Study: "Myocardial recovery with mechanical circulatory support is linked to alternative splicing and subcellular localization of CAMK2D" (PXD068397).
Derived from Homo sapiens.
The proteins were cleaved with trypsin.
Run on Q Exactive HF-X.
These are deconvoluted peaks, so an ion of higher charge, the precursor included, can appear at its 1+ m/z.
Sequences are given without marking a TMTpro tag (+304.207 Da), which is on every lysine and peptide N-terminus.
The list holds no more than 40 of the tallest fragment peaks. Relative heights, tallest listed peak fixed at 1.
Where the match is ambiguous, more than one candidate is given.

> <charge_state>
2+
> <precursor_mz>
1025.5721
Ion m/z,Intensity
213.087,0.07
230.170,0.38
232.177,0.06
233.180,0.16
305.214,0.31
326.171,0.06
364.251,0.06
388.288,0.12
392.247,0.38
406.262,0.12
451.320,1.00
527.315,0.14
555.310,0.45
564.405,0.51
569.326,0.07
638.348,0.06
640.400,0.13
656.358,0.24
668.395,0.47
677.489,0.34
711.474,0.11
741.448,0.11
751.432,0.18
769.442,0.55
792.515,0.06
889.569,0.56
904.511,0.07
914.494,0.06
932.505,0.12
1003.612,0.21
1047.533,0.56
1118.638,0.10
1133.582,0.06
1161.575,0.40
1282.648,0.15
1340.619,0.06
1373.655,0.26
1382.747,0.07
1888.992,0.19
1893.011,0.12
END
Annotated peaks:
451.320	y1
889.569	y5
1047.533	b6
769.442	b4
564.405	y2
668.395	b3
555.310	b2
1161.575	b7
392.247	b1
677.489	y3
305.214	intact tag
1373.655	b9
1003.612	y6
751.432	b4-H2O
527.315	a2
640.400	a3
932.505	b5
741.448	a4
1118.638	y7
1382.747	y9
904.511	a5
213.087	int. PD
364.251	a1
914.494	b5-H2O
792.515	y4
1133.582	a7
326.171	int. PDI
Putative peptide: SYLTYDNPDILK (prob. 0.99)
PTMs: only the fixed ones
Mass error: +0.8 ppm
Explained intensity: 80%
Cleavages seen: 11 of 11
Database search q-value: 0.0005
Source protein: Pikachurin (EGFLAM, Q63HQ2)
Location: 844-855
Precursor neutral mass: 2049.130 Da